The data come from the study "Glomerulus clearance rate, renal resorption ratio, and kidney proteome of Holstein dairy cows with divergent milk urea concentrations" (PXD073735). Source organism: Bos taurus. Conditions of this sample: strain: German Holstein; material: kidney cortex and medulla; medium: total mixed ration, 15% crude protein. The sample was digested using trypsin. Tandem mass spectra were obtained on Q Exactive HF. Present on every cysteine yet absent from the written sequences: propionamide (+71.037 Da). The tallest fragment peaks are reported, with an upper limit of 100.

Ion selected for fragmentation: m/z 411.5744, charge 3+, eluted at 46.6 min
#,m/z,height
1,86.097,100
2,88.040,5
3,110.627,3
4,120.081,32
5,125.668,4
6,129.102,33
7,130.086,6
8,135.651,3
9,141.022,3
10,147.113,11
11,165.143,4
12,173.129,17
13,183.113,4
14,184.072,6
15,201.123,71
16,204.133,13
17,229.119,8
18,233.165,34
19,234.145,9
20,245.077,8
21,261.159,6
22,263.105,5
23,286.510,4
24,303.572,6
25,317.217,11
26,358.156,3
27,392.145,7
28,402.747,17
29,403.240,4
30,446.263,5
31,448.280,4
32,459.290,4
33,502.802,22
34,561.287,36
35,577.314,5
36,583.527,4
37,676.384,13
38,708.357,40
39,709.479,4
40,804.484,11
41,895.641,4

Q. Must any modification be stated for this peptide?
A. No, there is none to report.

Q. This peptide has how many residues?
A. A total of 11 residues.

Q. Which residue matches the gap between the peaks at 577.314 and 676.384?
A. The two peaks differ by 99.070; this matches valine (V), residue mass 99.068.

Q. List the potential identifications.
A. DLSLKVETLSK - almost certain

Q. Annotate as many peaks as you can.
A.
  86.097 immonium L/I
  201.123 a2
  129.102 y1-H2O
  502.802 y9 2+
  402.747 y7 2+
  676.384 y6
  147.113 y1
  804.484 y7
  234.145 y2
  229.119 b2
  130.086 y1-NH3
  88.040 a1
  577.314 y5
  448.280 y4
  459.290 y8 2+
Probably mixed in: LFDELGK, charge 2, m/z 411.22; its peaks: y2 204.133, b2 261.159, y3 317.217, y4 446.263, y5 561.287, y6 708.357